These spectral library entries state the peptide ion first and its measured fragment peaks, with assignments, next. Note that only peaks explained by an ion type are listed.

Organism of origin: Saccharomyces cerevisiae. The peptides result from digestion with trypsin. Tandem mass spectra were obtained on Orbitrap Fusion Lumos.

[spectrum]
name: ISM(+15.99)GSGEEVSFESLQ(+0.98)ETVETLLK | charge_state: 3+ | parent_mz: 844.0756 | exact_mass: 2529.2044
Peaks
	1061.571/999 y9
	932.528/831 y8
	906.386/570 b9
	803.486/546 y7
	1261.688/482 y11
	603.371/478 y5
	474.328/418 y4
	702.439/342 y6
	975.407/318 b10-H2O
	807.318/291 b8
	1338.551/283 b13-H2O
	1174.655/279 y10
	1043.561/220 y9-H2O
	260.196/195 y2
	993.418/190 b10
	888.375/184 b9-H2O
	364.150/172 int SFE
	678.276/167 b7
	173.128/156 a2
	1390.730/152 y12
	1243.677/151 y11-H2O
	201.123/146 b2
	277.118/142 int FE
	235.107/141 int SF
	207.113/140 int SF-CO
	1269.527/139 b12
	346.139/114 int SFE-H2O
	789.306/107 b8-H2O
	373.280/106 y3
	1372.719/99 y12-H2O
	914.518/96 y8-H2O
	1140.484/93 b11
	1122.474/88 b11-H2O
	660.265/86 b7-H2O
	259.092/83 int EE
	1625.830/80 y14 isotope
	451.183/78 int SFES
	878.391/73 a9
	405.179/73 b4
	1356.561/69 b13
	1537.798/67 y13
	243.134/65 int LQ(+0.98)
	1624.828/62 y14
	241.082/60 int EE-H2O
	459.208/59 int ESLQ(+0.98)
Reliability: 0.98

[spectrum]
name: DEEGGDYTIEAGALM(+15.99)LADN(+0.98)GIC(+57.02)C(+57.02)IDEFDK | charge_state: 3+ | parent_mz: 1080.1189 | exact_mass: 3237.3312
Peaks
	1086.424/999 y8
	1487.586/780 y12 isotope
	1486.584/763 y12
	1371.557/528 y11
	653.278/517 y5
	1557.621/500 y13
	1256.529/485 y10
	245.077/430 b2
	217.082/322 a2
	262.140/310 y2
	538.251/304 y4
	926.392/258 y7
	409.208/255 y3
	261.127/249 int LM(+15.99)
	1308.522/226 b13
	603.189/223 b6
	766.362/219 y6
	374.120/193 b3
	962.376/187 b9-H2O
	1199.511/187 y9
	980.383/184 b9
	1670.706/178 y14
	849.290/176 b8-H2O
	359.120/168 int EGGD
	867.302/167 b8
	766.253/145 b7
	1180.463/142 b11
	488.163/135 b5
	585.180/135 b6-H2O
	1291.514/134 b13-H2O isotope
	1109.423/125 b10
	332.164/121 int ALM(+15.99)
	1290.513/120 b13-H2O
	520.241/117 y4-H2O
Reliability: 0.99

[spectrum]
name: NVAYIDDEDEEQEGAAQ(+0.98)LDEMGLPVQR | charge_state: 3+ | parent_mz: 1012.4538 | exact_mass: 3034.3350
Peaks
	499.298/999 y4
	669.404/383 y6
	1044.513/280 y9
	285.156/170 b3
	800.444/166 y7
	1157.596/153 y10
	929.486/145 y8
	448.219/139 b4
	214.118/134 b2
	612.382/123 y5
	1286.639/112 y11
	186.124/88 a2
	561.303/86 b5
	1357.676/79 y12
	175.119/66 y1
	1485.735/58 y14
	1293.510/56 b11
	303.177/54 y2
	1164.467/49 b10
	482.272/45 y4-NH3
	1550.610/42 b13
	258.108/40 int EQ
	245.077/38 int DE
	1678.668/35 b15
	920.398/34 b8
	358.161/33 int Q(+0.98)LD
	1421.566/33 b12
	1035.425/33 b9
	201.087/32 int AQ(+0.98)
	791.356/25 b7
	676.330/24 b6
	1615.781/24 y15 isotope
	286.151/23 y2-NH3
	1614.778/21 y15
	911.476/21 y8-H2O
	315.130/20 int QEG
	533.308/19 a5
	1428.714/18 y13
	329.145/17 int EGAA
	1403.554/16 b12-H2O
	1275.497/16 b11-H2O
	314.171/16 int AQ(+0.98)L
	229.118/15 int ID
	1607.631/15 b14
	1749.704/15 b16
	429.197/15 int AQ(+0.98)LD
Reliability: 0.99